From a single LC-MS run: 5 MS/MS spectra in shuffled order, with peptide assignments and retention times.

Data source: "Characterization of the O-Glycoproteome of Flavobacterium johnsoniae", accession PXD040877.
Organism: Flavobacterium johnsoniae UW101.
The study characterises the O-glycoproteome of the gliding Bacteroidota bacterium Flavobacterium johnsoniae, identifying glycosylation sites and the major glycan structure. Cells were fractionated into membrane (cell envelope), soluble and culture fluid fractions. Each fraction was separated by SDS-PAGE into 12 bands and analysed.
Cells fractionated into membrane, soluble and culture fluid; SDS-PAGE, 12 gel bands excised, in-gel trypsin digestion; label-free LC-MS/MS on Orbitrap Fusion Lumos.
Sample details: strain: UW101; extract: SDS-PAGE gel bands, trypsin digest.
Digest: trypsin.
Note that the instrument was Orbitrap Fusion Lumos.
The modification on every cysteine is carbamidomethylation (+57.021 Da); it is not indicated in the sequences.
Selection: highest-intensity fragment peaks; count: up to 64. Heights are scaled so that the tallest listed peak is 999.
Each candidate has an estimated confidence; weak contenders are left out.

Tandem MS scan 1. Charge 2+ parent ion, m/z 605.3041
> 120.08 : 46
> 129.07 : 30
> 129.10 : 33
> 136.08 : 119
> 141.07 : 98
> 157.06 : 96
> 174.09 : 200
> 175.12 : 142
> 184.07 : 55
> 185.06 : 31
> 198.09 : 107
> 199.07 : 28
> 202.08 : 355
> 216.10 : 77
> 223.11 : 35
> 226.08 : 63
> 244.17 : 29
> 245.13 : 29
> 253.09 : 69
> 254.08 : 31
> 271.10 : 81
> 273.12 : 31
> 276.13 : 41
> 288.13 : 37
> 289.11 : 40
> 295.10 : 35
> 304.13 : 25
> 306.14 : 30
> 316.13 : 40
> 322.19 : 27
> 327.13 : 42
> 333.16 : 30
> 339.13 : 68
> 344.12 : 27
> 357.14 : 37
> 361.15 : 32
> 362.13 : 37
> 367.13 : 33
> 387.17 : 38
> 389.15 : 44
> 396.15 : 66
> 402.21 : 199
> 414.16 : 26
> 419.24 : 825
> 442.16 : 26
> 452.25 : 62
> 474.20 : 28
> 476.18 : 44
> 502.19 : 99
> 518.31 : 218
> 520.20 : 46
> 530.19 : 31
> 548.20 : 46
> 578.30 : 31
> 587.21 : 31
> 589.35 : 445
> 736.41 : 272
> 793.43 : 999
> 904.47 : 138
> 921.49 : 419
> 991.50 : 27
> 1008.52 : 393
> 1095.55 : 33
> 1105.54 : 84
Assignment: NSSQGFAVPFR - 99%
Marked peaks: 793.43 [y7], 419.24 [y3], 589.35 [y5], 921.49 [y8], 1008.52 [y9], 202.08 [b2], 736.41 [y6], 518.31 [y4], 174.09 [a2], 402.21 [y3-NH3], 175.12 [y1], 904.47 [y8-NH3], 198.09 [int(SQ-H2O)], 271.10 [b3-H2O], 216.10 [int(SQ)], 184.07 [b2-H2O], 120.08 [imm. F], 276.13 [int(GFA)], 289.11 [b3], 1095.55 [y10], 185.06 [b2-NH3], 273.12 [int(SQG)], 333.16 [int(QGF)], 245.13 [int(PF)], 474.20 [b5], 991.50 [y9-NH3], 322.19 [y2]
Eluted at 32.9 min

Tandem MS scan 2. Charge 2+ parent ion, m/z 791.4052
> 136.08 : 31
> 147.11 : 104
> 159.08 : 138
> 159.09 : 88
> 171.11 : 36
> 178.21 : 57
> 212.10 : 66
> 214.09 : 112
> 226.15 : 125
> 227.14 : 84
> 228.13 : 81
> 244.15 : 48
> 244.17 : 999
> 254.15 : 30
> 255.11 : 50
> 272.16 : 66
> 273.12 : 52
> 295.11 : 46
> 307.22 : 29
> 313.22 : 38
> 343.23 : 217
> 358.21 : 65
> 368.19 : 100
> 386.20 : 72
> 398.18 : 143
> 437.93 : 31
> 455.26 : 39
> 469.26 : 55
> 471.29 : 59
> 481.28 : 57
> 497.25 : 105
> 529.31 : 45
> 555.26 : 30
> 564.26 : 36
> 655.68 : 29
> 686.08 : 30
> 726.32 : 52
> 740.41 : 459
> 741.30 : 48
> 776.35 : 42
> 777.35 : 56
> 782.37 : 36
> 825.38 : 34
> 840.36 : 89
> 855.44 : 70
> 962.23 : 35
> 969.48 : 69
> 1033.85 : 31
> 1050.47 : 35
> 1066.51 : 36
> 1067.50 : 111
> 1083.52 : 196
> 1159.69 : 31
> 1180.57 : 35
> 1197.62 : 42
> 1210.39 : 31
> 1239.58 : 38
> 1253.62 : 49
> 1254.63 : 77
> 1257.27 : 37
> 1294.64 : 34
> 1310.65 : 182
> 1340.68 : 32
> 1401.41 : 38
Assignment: SALGGLNNDPNWVPK - 99%
Marked peaks: 244.17 [y2], 740.41 [y6], 343.23 [y3], 1083.52 [y9], 1310.65 [y12], 398.18 [int(PNW)], 159.08 [b2], 226.15 [y2-H2O], 497.25 [int(PNWV)], 147.11 [y1], 368.19 [b5-H2O], 159.09 [imm. W], 227.14 [y2-NH3], 228.13 [int(LN)], 386.20 [b5], 855.44 [y7], 969.48 [y8], 272.16 [b3], 212.10 [int(PN)], 358.21 [a5], 481.28 [b6-H2O], 1253.62 [y11], 529.31 [y4], 1239.58 [b12], 171.11 [int(LG)], 825.38 [b9-NH3], 254.15 [b3-H2O]
Eluted at 35.1 min

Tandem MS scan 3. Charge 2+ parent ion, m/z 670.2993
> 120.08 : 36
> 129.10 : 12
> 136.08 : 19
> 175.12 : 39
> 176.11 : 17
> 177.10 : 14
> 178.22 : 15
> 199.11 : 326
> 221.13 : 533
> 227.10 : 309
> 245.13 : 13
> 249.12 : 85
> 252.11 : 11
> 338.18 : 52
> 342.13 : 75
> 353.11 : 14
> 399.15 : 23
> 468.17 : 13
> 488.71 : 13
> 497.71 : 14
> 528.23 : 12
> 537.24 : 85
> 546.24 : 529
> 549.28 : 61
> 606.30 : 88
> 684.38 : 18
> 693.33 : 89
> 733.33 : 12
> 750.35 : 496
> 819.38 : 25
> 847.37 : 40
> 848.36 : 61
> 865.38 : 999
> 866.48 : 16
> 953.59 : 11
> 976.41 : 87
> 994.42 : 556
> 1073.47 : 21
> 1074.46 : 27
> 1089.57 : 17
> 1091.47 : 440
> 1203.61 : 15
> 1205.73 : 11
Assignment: TFPEN[Deamidated]GSGPNYR - 99%
Marked peaks: 865.38 [y8], 994.42 [y9], 221.13 [a2], 546.24 [y10²⁺], 750.35 [y7], 1091.47 [y10], 199.11 [int(PE-CO)], 227.10 [int(PE)], 693.33 [y6], 606.30 [y5], 976.41 [y9-H2O], 537.24 [y10-H2O²⁺], 249.12 [b2], 342.13 [int(PEN[Deamidated])], 848.36 [y8-NH3], 549.28 [y4], 338.18 [y2], 847.37 [y8-H2O], 175.12 [y1], 120.08 [imm. F], 1074.46 [y10-NH3], 399.15 [int(PEN[Deamidated]G)], 1073.47 [y10-H2O], 136.08 [imm. Y], 497.71 [y9²⁺], 245.13 [int(FP)], 488.71 [y9-H2O²⁺], 733.33 [y7-NH3]
Eluted at 27.1 min

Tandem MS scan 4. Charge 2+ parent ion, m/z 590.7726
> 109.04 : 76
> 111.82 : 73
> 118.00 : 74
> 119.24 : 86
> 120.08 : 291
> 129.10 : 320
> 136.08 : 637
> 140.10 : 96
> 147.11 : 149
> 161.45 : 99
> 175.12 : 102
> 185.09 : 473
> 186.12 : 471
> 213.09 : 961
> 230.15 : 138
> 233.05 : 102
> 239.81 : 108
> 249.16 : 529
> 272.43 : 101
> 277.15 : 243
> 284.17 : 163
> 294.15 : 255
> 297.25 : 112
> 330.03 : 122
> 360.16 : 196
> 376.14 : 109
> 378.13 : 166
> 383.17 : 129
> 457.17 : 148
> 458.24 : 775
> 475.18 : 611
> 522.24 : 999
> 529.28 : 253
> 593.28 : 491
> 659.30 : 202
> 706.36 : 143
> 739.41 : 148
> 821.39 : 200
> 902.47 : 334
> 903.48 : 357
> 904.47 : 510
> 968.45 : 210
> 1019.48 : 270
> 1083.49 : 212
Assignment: PDFDIAPMM[Oxidation]K - 90%; alternatively PDFDIAPM[Oxidation]MK - 5%
The site of the modification is ambiguous.
Marked peaks (top candidate): 522.24 [y4], 213.09 [b2], 458.24 [y4-CH4SO], 475.18 [b4], 904.47 [y8-CH4SO], 593.28 [y5], 185.09 [a2], 129.10 [y1-H2O], 120.08 [imm. F], 1019.48 [y9-CH4SO], 294.15 [y2], 529.28 [y5-CH4SO], 1083.49 [y9], 968.45 [y8], 659.30 [b6], 821.39 [y7], 360.16 [b3], 378.13 [int(DFD)], 147.11 [y1], 457.17 [b4-H2O], 706.36 [y6], 230.15 [y2-CH4SO], 376.14 [int(PMM[Oxidation])]
Eluted at 33.3 min

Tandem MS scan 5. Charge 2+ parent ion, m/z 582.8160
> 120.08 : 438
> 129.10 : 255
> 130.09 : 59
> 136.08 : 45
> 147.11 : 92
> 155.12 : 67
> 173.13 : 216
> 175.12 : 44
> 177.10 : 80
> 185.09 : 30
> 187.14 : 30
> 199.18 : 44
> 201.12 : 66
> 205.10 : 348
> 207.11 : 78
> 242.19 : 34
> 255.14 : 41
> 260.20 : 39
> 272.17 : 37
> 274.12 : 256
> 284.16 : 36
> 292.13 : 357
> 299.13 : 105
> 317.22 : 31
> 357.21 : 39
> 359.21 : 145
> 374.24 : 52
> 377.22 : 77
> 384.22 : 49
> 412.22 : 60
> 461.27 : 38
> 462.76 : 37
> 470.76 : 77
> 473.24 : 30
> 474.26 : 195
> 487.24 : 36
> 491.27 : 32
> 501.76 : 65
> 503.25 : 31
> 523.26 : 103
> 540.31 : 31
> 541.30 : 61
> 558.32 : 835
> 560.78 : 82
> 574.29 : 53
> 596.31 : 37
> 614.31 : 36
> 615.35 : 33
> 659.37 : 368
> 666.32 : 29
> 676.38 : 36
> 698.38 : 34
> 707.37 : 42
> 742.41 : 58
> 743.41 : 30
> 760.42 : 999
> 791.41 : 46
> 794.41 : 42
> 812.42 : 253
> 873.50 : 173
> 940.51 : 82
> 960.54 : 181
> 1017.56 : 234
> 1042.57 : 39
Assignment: FGSITTPSNLK - 99%
Marked peaks: 760.42 [y7], 558.32 [y5], 120.08 [imm. F], 659.37 [y6], 292.13 [b3], 205.10 [b2], 274.12 [b3-H2O], 129.10 [y1-H2O], 1017.56 [y10], 173.13 [int(SI-CO)], 960.54 [y9], 873.50 [y8], 299.13 [int(PSN)], 147.11 [y1], 177.10 [a2], 201.12 [int(SI)], 541.30 [y5-NH3], 412.22 [int(PSNL)], 130.09 [y1-NH3], 742.41 [y7-H2O], 374.24 [y3], 260.20 [y2], 357.21 [y3-NH3], 461.27 [y4], 242.19 [y2-H2O], 540.31 [y5-H2O], 185.09 [int(PS)]
Eluted at 28.6 min